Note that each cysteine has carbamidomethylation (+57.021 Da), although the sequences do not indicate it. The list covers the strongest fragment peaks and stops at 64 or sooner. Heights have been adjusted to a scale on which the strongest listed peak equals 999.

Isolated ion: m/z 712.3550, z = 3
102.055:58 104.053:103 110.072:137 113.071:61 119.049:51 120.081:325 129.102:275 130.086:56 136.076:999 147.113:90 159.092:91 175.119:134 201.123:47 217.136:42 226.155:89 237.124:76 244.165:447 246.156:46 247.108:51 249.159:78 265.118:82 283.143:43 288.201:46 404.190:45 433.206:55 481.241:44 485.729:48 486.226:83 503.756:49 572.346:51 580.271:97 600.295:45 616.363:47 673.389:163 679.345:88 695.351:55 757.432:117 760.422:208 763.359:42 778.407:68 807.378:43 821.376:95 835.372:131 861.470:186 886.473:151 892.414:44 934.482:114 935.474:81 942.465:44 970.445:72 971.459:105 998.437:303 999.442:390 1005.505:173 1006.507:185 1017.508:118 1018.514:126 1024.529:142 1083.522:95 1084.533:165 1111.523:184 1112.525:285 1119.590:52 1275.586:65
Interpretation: GMDDRLFYIYTSGTTGLPK (near certain)
PTMs: none | Monoisotopic mass: 2134.0405 Da | Matched intensity: 56% | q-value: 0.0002 | Source protein: Long-chain fatty acid transport protein 1 (Slc27a1, Q60714) | Taxon: Mus musculus | Neutral mass: 2134.043 Da | Residues the ladder does not order: G1-F7, T14-L17
Peaks accounted for: 104.053 imm(M) | 120.081 imm(F) | 129.102 y1-H2O | 130.086 y1-NH3 | 136.076 imm(Y) | 147.113 y1 | 226.155 y2-H2O | 237.124 internal YT-CO | 244.165 y2 | 247.108 internal YT-H2O | 249.159 y5-H2O++ | 265.118 internal YT | 503.756 y10-H2O++ | 616.363 y6 | 673.389 y7 | 760.422 y8 | 807.378 a7 | 835.372 b7 | 861.470 y9 | 970.445 a8 | 998.437 b8 | 1006.507 y10-H2O | 1024.529 y10 | 1083.522 a9 | 1111.523 b9 | 1119.590 y11-H2O

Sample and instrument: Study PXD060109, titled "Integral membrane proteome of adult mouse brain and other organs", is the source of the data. Material from Mus musculus was analysed. Conditions of this sample: genotype: wild type; material: skeletal muscle; extract: integral membrane fraction (carbonate-extracted); time: adult. Proteins were cut into peptides with trypsin.